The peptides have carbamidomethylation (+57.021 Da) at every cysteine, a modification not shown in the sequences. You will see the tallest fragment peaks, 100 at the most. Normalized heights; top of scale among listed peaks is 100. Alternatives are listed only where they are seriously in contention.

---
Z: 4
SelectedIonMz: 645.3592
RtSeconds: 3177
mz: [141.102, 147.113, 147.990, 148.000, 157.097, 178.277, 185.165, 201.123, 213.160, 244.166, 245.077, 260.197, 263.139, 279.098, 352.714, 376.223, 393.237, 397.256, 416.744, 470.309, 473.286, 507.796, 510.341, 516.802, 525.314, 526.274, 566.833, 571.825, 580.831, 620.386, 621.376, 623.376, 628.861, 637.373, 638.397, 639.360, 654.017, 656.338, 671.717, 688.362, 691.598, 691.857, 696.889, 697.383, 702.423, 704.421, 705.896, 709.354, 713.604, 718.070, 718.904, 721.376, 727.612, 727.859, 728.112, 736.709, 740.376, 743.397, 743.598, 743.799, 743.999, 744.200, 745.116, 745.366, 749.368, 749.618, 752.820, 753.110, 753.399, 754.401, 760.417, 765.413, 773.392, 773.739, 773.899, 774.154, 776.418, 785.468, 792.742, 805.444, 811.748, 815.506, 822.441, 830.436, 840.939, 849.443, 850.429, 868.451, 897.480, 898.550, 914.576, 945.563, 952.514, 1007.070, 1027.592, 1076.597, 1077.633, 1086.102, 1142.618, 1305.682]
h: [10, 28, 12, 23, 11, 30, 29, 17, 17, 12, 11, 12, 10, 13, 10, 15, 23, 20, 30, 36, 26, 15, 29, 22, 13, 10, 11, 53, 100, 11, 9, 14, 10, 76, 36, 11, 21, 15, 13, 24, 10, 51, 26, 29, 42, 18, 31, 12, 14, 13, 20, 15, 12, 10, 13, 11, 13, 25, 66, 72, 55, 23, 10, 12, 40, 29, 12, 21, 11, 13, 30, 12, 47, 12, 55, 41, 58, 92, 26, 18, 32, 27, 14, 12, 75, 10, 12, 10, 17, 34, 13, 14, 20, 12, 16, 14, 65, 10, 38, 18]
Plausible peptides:
1. RSLLPHQISQIYDELFQIHLK - 0.99
Modified residues: none | Molecular formula: C119H188N32O32 | Calculated mass: 2577.4067 Da | Error: +0.4 ppm | Explained intensity: 36% | Cleavages seen: 16 of 20 | Protein: Coiled-coil domain-containing protein 138 (CCDC138, Q96M89) | Location: 170-190 | Organism: Homo sapiens | Precursor neutral mass: 2577.408 Da | Order taken from the database: R1-L4, P5-H6
Fragment assignments:
- 147.113: y1
- 260.197: y2
- 352.714: b6 2+
- 393.237: y6 2+
- 397.256: y3
- 416.744: b7 2+
- 470.309: b4
- 473.286: b8 2+
- 507.796: b9-H2O 2+
- 510.341: y4
- 516.802: b9 2+
- 526.274: int. FQIH
- 580.831: b10 2+
- 621.376: y5-NH3
- 628.861: b11-NH3 2+
- 637.373: b11 2+
- 638.397: y5
- 704.421: b6
- 718.904: b12 2+
- 776.418: b13 2+
- 785.468: y6
- 840.939: b14 2+
- 897.480: b15 2+
- 898.550: y7
- 945.563: b8
- 1027.592: y8
- 1142.618: y9
- 1305.682: y10

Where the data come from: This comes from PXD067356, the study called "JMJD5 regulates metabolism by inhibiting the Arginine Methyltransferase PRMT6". Organisms in this study: Homo sapiens and Mus musculus. Recorded for this sample: genotype: JMJD5 wild type. enzyme=trypsin. How were the spectra acquired? On Orbitrap Fusion Lumos, using HCD.